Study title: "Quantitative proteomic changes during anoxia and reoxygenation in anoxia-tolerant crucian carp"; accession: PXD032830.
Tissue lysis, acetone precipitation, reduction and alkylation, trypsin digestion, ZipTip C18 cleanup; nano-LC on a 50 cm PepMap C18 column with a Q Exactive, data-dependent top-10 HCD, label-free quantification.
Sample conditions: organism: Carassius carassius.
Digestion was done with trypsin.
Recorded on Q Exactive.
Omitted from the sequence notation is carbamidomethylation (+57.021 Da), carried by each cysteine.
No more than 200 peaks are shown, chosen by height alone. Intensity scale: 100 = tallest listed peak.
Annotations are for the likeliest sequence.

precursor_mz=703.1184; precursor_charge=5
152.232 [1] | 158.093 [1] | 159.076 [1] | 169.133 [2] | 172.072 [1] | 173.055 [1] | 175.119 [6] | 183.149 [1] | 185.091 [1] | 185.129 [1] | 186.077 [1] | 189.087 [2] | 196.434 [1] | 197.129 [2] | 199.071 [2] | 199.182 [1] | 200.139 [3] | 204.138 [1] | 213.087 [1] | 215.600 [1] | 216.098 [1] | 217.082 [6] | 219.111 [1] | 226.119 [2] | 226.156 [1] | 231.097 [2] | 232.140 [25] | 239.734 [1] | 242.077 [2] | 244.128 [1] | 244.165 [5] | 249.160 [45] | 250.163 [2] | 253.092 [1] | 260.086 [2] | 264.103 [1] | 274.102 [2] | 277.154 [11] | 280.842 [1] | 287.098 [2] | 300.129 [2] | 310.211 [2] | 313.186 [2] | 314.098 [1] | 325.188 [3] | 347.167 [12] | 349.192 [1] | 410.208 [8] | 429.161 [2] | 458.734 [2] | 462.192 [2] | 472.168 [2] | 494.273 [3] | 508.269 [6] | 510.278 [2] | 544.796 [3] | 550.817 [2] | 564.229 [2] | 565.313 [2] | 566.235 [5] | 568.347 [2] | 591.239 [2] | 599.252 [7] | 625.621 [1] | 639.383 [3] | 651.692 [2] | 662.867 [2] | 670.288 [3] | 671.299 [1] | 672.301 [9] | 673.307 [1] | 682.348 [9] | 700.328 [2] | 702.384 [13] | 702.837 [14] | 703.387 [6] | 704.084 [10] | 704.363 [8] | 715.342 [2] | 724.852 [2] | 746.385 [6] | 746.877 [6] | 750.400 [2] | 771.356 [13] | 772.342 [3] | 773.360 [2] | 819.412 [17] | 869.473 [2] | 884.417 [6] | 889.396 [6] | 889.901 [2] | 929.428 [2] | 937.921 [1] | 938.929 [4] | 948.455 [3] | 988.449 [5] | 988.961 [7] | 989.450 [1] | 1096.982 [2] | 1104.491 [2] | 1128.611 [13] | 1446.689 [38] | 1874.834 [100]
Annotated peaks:
175.119 → y1
232.140 → y2
347.167 → y3
462.192 → y4
599.252 → y5
300.129 → y5++
670.288 → y6
884.417 → y8
1446.689 → y12
889.396 → y15++
1874.834 → y16
937.921 → y16++
625.621 → y16+++
988.449 → y17++
277.154 → b2
948.455 → b9
158.093 → y1-NH3
715.342 → y12-NH3++
249.160 → a2
159.076 → int TG
172.072 → int GN
173.055 → int DG
185.091 → int PS
185.129 → int IA
189.087 → int SE-CO
199.071 → int SE-H2O
213.087 → int ET-H2O
217.082 → int SE
231.097 → int ET
242.077 → int GDS-H2O
244.128 → int DK
253.092 → int HD
260.086 → int GDS
274.102 → int TGD
287.098 → int DGN
429.161 → int PSED
250.163 → a2 M+1
889.901 → y15++ M+1
Suggested sequence: YIAADKDGNVTGDSETPSEDCRFVITAHDDGR
Reliability: probable, 90%
Not ruled out: none close
Modified residues: only the fixed ones; Theoretical neutral mass: 3510.5594 Da; Explained intensity: 57%; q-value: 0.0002; Precursor neutral mass: 3510.556 Da